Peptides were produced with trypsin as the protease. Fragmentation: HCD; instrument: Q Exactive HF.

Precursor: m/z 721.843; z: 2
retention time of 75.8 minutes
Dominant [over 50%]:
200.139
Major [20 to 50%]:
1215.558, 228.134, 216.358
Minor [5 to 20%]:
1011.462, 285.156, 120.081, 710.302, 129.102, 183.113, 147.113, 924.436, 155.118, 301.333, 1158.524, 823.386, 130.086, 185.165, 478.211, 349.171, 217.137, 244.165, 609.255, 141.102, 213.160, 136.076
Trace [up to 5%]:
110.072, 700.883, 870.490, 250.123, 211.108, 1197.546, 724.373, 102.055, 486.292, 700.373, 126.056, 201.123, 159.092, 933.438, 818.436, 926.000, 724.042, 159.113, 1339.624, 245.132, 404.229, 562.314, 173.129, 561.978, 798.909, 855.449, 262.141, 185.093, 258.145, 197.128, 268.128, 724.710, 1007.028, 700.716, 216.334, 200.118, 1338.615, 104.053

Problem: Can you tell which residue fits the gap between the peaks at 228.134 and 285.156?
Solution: Measured gap 57.022 versus residue mass 57.021: a match to glycine (G).

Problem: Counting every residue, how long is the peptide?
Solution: 13 residues long.

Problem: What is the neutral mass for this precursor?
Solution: Taking the proton mass 1.00728 off the m/z and then multiplying by 2 gives 1441.671 Da.

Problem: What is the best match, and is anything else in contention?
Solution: NIGFSTLTMESDK
Conf.: very strong, 99%

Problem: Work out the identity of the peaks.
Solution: 102.055 is imm. E; 104.053 is imm. M; 120.081 is imm. F; 129.102 is y1-H2O; 130.086 is y1-NH3; 147.113 is y1; 200.139 is a2; 211.108 is b2-NH3; 228.134 is b2; 262.141 is y2; 268.128 is b3-NH3; 285.156 is b3; 349.171 is y3; 478.211 is y4; 609.255 is y5; 710.302 is y6; 823.386 is y7; 924.436 is y8; 1011.462 is y9; 1158.524 is y10; 1197.546 is y11-H2O; 1215.558 is y11

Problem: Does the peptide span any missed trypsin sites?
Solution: Count: 0.

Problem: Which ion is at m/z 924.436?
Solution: Peak at m/z 924.436, assigned y8: the last 8 residues (TLTMESDK), charge 1+.

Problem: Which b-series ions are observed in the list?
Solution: b2 and b3.

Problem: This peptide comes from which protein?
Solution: Clathrin heavy chain 1 (Cltc, Q68FD5), residues 24 to 36 (other genes whose proteins hold it: 1).